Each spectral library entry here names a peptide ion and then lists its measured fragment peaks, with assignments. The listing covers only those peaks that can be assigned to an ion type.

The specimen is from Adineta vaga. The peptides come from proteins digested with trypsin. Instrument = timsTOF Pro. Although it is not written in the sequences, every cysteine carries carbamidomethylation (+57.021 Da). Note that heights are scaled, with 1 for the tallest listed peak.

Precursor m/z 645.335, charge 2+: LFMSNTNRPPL
BEGIN PEAKS
m/z:229.156; relInt:0.08; ion:y2,
m/z:233.163; relInt:0.25; ion:a2,
m/z:261.160; relInt:0.19; ion:b2,
m/z:326.209; relInt:0.15; ion:y3,
m/z:392.198; relInt:0.09; ion:b3,
m/z:474.220; relInt:0.04; ion:b8-NH3 2+,
m/z:482.310; relInt:0.14; ion:y4,
m/z:482.733; relInt:0.04; ion:b8 2+,
m/z:486.240; relInt:0.06; ion:internal NTNR,
m/z:506.257; relInt:0.09; ion:y9-H2O 2+,
m/z:506.747; relInt:0.04; ion:y9-NH3 2+,
m/z:515.265; relInt:0.07; ion:y9 2+,
m/z:579.789; relInt:0.12; ion:b10 2+,
m/z:588.794; relInt:0.07; ion:y10 2+,
m/z:596.350; relInt:0.28; ion:y5,
m/z:636.326; relInt:0.04; ion:prec-H2O 2+,
m/z:636.828; relInt:0.08; ion:prec-NH3 2+,
m/z:637.327; relInt:0.09; ion:prec-NH3 2+ isotope,
m/z:679.390; relInt:0.08; ion:y6-H2O,
m/z:680.367; relInt:0.04; ion:y6-NH3,
m/z:694.333; relInt:0.04; ion:b6,
m/z:697.400; relInt:0.44; ion:y6,
m/z:793.433; relInt:0.06; ion:y7-H2O,
m/z:794.423; relInt:0.08; ion:y7-NH3,
m/z:811.442; relInt:0.30; ion:y7,
m/z:880.470; relInt:0.07; ion:y8-H2O,
m/z:881.445; relInt:0.21; ion:y8-NH3,
m/z:898.475; relInt:1.00; ion:y8,
m/z:947.437; relInt:0.06; ion:b8-NH3,
m/z:964.465; relInt:0.16; ion:b8,
m/z:1012.477; relInt:0.07; ion:y9-NH3,
m/z:1013.484; relInt:0.07; ion:y9-NH3 isotope,
m/z:1029.517; relInt:0.75; ion:y9,
m/z:1176.588; relInt:0.09; ion:y10
END PEAKS
P(correct): 99%